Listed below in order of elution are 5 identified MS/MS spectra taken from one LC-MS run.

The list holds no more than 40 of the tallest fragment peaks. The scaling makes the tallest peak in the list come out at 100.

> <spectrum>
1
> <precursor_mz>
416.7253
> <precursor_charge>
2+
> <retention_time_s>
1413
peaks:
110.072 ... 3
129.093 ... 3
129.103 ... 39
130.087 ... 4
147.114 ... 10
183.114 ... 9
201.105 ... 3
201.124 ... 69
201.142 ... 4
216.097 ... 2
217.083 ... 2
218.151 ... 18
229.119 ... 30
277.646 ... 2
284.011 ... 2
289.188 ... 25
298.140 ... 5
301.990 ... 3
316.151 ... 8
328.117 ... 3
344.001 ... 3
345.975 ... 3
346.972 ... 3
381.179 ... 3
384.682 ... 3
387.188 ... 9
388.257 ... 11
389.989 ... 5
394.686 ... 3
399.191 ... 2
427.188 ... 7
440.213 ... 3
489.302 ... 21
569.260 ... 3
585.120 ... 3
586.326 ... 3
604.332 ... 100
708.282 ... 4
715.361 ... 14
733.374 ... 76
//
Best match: VEDTVAAK
Conf.: secure
Runners-up: none in contention
Calculated mass: 831.4338 Da
Share of listed intensity explained: 85%
Protein match: Ketimine reductase mu-crystallin (CRYM, Q14894)
Position in protein: 297-304
Matched peaks: 129.103 is y1-H2O+ | 130.087 is y1-NH3+ | 147.114 is y1+ | 201.124 is a2+ | 217.083 is int. DT | 218.151 is y2+ | 229.119 is b2+ | 289.188 is y3+ | 316.151 is a3+ | 387.188 is int. DTVA | 388.257 is y4+ | 427.188 is b4-H2O+ | 489.302 is y5+ | 586.326 is y6-H2O+ | 604.332 is y6+ | 715.361 is y7-H2O+ | 733.374 is y7+

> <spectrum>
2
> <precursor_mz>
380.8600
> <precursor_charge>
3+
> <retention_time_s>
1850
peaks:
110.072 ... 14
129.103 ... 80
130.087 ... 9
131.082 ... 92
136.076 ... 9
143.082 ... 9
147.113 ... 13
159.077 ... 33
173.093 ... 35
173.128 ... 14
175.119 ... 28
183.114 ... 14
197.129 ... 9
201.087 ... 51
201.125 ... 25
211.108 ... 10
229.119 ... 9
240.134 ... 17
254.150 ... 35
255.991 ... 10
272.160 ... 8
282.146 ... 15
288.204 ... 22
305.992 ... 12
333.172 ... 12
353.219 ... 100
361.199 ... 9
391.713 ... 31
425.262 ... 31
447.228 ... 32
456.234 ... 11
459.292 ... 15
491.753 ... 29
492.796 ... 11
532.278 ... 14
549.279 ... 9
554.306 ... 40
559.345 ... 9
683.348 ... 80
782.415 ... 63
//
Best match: SAAEVEEHLR
Conf.: secure
Runners-up: none in contention
Calculated mass: 1139.5571 Da
Share of listed intensity explained: 61%
Protein match: Ketimine reductase mu-crystallin (CRYM, Q14894)
Position in protein: 9-18
Matched peaks: 110.072 is imm(H) | 131.082 is a2+ | 143.082 is int. AA | 159.077 is b2+ | 173.093 is int. AE-CO | 175.119 is y1+ | 201.087 is int. AE | 201.125 is int. EV-CO | 211.108 is int. EV-H2O | 229.119 is int. EV | 288.204 is y2+ | 333.172 is y5-H2O++ | 391.713 is y6++ | 425.262 is y3+ | 447.228 is y7-H2O++ | 456.234 is y7++ | 491.753 is y8++ | 554.306 is y4+ | 683.348 is y5+ | 782.415 is y6+

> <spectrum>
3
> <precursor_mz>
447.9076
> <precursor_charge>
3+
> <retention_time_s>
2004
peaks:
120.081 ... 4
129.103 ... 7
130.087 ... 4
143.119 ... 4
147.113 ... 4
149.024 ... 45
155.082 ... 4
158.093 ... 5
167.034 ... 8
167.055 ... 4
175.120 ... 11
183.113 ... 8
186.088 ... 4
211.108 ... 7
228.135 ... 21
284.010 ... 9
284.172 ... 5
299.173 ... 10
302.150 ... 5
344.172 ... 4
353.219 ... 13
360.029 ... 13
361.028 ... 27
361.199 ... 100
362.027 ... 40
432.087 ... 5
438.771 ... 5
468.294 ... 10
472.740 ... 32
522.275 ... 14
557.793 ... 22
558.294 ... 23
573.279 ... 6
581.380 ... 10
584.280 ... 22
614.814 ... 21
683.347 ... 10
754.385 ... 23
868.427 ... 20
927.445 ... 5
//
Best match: INAVGASRPDWR
Conf.: secure
Runners-up: none in contention
Calculated mass: 1340.6949 Da
Share of listed intensity explained: 48%
Protein match: Ketimine reductase mu-crystallin (CRYM, Q14894)
Position in protein: 223-234
Matched peaks: 158.093 is y1-NH3+ | 175.120 is y1+ | 186.088 is int. NA | 211.108 is b2-NH3+ | 228.135 is b2+ | 299.173 is b3+ | 344.172 is y2-NH3+ | 361.199 is y2+ | 472.740 is y8++ | 522.275 is y9++ | 557.793 is y10++ | 558.294 is y10++ isotope | 573.279 is y4+ | 614.814 is y11++ | 927.445 is y8-NH3+

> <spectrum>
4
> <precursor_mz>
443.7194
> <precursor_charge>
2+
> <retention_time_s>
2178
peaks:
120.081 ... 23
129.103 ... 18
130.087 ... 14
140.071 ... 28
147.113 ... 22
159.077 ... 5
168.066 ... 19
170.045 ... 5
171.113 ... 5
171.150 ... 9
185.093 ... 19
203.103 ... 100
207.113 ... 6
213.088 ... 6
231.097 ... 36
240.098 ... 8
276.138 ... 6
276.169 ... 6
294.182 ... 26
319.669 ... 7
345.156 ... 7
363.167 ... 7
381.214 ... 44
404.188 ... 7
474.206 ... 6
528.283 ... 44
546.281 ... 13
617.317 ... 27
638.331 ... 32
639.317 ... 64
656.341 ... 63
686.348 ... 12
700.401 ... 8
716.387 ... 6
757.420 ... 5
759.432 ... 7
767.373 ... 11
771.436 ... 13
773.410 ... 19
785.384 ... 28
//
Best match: TEQFSFK
Conf.: secure
Runners-up: none in contention
Calculated mass: 885.4232 Da
Share of listed intensity explained: 70%
Protein match: Ketimine reductase mu-crystallin (CRYM, Q14894)
Position in protein: 156-162
Matched peaks: 120.081 is imm(F) | 129.103 is y1-H2O+ | 130.087 is y1-NH3+ | 147.113 is y1+ | 203.103 is a2+ | 213.088 is b2-H2O+ | 231.097 is b2+ | 276.169 is y2-H2O+ | 294.182 is y2+ | 319.669 is y5-H2O++ | 345.156 is int. QFS-H2O | 363.167 is int. QFS | 381.214 is y3+ | 528.283 is y4+ | 638.331 is y5-H2O+ | 639.317 is y5-NH3+ | 656.341 is y5+ | 767.373 is y6-H2O+ | 785.384 is y6+

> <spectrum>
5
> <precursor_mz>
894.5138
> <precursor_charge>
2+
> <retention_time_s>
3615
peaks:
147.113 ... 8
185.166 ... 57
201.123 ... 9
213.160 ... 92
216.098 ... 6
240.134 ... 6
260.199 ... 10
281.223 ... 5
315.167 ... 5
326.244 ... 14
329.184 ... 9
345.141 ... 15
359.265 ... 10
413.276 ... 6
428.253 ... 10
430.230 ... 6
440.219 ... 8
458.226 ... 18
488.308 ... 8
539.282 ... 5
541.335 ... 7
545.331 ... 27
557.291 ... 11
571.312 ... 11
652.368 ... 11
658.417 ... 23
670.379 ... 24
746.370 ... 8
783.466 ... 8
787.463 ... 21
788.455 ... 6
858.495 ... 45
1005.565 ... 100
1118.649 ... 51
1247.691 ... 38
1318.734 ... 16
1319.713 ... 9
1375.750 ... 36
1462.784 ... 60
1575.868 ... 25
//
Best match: VLLSGAEIFAELGEVIK
Conf.: secure
Runners-up: none in contention
Calculated mass: 1787.0081 Da
Share of listed intensity explained: 87%
Protein match: Ketimine reductase mu-crystallin (CRYM, Q14894)
Position in protein: 261-277
Matched peaks: 147.113 is y1+ | 185.166 is a2+ | 201.123 is int. LS | 213.160 is b2+ | 216.098 is int. SGA | 260.199 is y2+ | 326.244 is b3+ | 329.184 is int. LSGA | 345.141 is int. SGAE | 359.265 is y3+ | 413.276 is b4+ | 488.308 is y4+ | 541.335 is b6+ | 545.331 is y5+ | 652.368 is b7-H2O+ | 658.417 is y6+ | 670.379 is b7+ | 783.466 is b8+ | 787.463 is y7+ | 858.495 is y8+ | 1005.565 is y9+ | 1118.649 is y10+ | 1247.691 is y11+ | 1318.734 is y12+ | 1375.750 is y13+ | 1462.784 is y14+ | 1575.868 is y15+

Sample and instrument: The sample comes from Homo sapiens. Note that fragmentation was by HCD.